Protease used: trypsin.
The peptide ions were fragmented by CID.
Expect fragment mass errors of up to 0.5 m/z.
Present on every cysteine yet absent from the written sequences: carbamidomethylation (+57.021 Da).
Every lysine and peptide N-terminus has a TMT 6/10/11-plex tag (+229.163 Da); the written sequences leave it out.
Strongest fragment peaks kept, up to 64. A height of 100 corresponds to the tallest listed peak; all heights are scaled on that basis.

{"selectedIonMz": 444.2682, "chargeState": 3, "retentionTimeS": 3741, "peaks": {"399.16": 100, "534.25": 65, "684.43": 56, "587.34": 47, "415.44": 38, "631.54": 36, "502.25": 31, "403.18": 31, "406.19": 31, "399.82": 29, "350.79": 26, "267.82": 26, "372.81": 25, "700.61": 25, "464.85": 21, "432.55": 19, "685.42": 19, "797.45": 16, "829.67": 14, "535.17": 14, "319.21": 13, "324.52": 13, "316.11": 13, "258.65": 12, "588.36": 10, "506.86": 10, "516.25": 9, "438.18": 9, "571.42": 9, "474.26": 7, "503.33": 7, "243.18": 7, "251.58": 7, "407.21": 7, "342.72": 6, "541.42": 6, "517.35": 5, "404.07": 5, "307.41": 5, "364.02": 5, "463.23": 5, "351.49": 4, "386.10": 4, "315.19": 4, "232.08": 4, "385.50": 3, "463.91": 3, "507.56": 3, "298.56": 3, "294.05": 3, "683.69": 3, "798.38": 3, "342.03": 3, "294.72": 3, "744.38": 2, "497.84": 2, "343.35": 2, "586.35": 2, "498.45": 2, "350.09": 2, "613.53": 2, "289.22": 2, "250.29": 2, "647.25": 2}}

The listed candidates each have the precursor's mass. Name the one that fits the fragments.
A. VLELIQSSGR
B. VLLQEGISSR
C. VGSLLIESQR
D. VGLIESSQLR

Choice A (VLELIQSSGR). Match counts for b and y ions: 11 for A, 4 for B, 4 for C and 3 for D.

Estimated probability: 99%
Annotated peaks: 232.08 (y2), 258.65 (y5-18^2+), 267.82 (y5^2+), 319.21 (y3), 324.52 (y6^2+), 399.16 (b5^2+), 406.19 (y4), 407.21 (y4 isotope), 502.25 (y9^2+), 506.86 (b7^2+), 516.25 (y5-18), 534.25 (y5), 535.17 (y5 isotope), 571.42 (b3), 647.25 (y6), 684.43 (b4), 685.42 (b4 isotope), 797.45 (b5), 798.38 (b5 isotope)